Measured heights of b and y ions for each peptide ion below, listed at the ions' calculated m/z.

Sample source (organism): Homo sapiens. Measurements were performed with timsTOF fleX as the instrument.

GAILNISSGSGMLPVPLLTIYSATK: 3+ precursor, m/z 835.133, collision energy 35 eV
896.509 70 y8
900.479 61 b10
918.003 71 y18 2+
957.500 57 b11
961.519 100 y19 2+
1009.593 32 y9
1018.061 63 y20 2+
1075.082 62 y21 2+
1088.541 14 b12
1106.646 90 y10
1131.624 13 y22 2+
1201.625 48 b13
1302.767 65 y12

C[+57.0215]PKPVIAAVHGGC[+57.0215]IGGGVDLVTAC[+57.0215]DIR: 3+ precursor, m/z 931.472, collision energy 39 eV
860.411 100 y17 2+
936.534 15 b9
978.475 69 y19 2+
980.001 49 b20 2+
1029.535 39 b21 2+
1049.512 80 y21 2+
1115.577 14 b23 2+

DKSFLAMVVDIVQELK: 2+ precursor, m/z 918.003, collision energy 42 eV
844.477 40 y7
892.460 75 b8
943.546 34 y8
991.528 11 b9
1042.614 100 y9
1106.555 67 b10
1173.655 38 y10
1219.639 86 b11
1244.692 12 y11

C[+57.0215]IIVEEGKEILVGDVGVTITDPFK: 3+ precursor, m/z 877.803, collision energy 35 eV
778.405 43 b14 2+
801.381 31 b7
821.440 12 y7
827.940 47 b15 2+
856.450 75 b16 2+
905.985 44 b17 2+
920.509 22 y8
929.476 36 b8
944.525 49 y18 2+
956.508 36 b18 2+
977.530 100 y9
1058.519 10 b9
1063.574 50 b20 2+
1073.568 80 y20 2+
1076.599 46 y10
1123.102 26 y21 2+
1169.614 50 b22 2+
1171.603 31 b10
1191.626 31 y11

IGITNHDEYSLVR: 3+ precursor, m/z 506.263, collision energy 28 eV
702.349 100 y12 2+
880.416 72 b8
881.436 74 y7
1018.495 54 y8
1132.538 44 y9

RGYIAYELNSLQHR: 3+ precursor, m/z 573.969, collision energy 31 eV
724.378 87 b6
853.420 22 b7
867.480 52 y7
966.504 50 b8
996.522 35 y8
1080.547 100 b9
1167.579 63 b10

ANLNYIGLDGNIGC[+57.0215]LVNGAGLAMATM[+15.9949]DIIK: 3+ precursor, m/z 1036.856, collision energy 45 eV
859.467 46 b8
938.469 15 y8
974.494 14 b9
982.504 43 y19 2+
1009.506 100 y9
1031.516 53 b10
1039.526 37 y20 2+
1179.611 30 y11

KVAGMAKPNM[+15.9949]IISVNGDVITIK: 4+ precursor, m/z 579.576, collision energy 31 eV
686.402 23 b7
814.437 57 b16 2+
859.488 57 y8
871.950 74 b17 2+
958.557 15 y9
1028.550 77 b20 2+
1044.533 71 b10
1044.563 97 y20 2+
1045.589 78 y10
1157.617 100 b11
1158.673 17 y11

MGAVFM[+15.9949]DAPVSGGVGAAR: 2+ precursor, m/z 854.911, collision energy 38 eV
653.279 83 b6
839.343 43 b8
870.479 79 y10
936.395 81 b9
941.516 21 y11
1056.543 100 y12
1122.496 49 b11
1203.579 83 y13

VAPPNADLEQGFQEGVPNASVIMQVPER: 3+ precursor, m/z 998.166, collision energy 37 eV
907.452 100 b9
1035.510 19 b10
1043.523 40 y19 2+
1058.566 40 y9

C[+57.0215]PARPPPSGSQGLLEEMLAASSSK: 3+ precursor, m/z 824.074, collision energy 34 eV
863.419 12 b8
904.427 87 b17 2+
923.450 44 y9
960.969 87 b18 2+
993.496 33 y20 2+
996.487 33 b19 2+
1032.006 100 b20 2+
1052.493 73 y10
1075.522 47 b21 2+
1155.592 30 y23 2+

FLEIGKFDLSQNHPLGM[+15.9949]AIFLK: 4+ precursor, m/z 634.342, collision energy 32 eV
736.390 34 y13 2+
795.443 100 y7
950.498 20 b8
972.488 38 b17 2+
1005.580 41 y9
1016.538 61 y18 2+

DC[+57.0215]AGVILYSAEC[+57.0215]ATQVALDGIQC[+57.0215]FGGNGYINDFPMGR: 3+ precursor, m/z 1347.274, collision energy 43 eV
892.423 16 b8
949.456 90 y8
1001.949 54 y18 2+
1116.004 100 y20 2+